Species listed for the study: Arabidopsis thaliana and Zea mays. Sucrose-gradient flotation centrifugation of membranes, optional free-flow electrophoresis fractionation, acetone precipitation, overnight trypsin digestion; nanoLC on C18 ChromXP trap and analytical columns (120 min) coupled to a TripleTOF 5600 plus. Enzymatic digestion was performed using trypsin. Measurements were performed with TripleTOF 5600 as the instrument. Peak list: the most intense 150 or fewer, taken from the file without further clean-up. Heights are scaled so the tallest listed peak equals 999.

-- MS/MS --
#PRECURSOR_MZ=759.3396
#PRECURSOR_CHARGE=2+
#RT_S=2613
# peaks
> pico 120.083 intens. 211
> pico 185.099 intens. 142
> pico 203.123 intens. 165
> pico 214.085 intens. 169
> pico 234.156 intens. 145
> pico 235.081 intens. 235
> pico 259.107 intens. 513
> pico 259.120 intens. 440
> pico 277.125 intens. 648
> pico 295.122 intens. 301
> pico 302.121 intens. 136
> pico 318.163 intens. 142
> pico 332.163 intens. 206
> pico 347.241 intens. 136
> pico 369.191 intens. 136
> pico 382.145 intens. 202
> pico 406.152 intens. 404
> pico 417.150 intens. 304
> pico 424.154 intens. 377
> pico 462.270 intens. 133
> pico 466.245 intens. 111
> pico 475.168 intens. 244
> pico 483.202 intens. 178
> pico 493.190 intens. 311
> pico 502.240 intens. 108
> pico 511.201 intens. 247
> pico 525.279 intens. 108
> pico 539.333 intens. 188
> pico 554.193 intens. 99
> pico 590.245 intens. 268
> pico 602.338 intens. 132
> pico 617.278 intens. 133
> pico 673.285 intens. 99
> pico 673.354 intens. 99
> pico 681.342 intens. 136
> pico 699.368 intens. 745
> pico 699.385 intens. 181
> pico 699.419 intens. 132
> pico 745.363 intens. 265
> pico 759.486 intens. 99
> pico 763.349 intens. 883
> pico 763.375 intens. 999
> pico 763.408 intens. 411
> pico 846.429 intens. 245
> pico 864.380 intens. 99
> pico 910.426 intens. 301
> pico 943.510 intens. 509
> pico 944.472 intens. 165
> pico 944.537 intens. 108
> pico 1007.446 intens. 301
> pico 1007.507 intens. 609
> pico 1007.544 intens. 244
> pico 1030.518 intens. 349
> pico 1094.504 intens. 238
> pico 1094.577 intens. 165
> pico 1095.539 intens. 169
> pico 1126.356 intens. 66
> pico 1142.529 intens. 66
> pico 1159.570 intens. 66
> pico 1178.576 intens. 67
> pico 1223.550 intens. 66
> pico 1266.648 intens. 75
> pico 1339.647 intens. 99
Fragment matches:
m/z 234.156: y2
m/z 347.241: y3
m/z 462.270: y4
m/z 763.375: y7
m/z 910.426: y8
m/z 1007.507: y9
m/z 1094.504: y10
m/z 277.125: b2
m/z 424.154: b3
m/z 511.201: b4
m/z 699.385: y7-CH4SO
m/z 745.363: y7-H2O
m/z 943.510: y9-CH4SO
m/z 1223.550: y11-H2O
m/z 259.107: b2-H2O
m/z 406.152: b3-H2O
m/z 493.190: b4-H2O
m/z 590.245: b5-H2O
m/z 483.202: a4
m/z 302.121: PGM[Oxidation] internal
m/z 332.163: SPF internal
m/z 382.145: FM[Oxidation]S internal
m/z 417.150: PGM[Oxidation]D internal
m/z 617.278: PGM[Oxidation]DLS internal
m/z 120.083: F immonium
Peptide call: [Acetyl]-SFM[Oxidation]SPFPGM[Oxidation]DLSK 98%
Modified residues: acetylation on the N-terminus, oxidation on M3 and oxidation on M9
Calculated mass: 1516.6578 Da
Bond coverage: 8 of 12
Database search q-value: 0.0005
Order taken from the database: S1-F2, P7-M9, S12-K13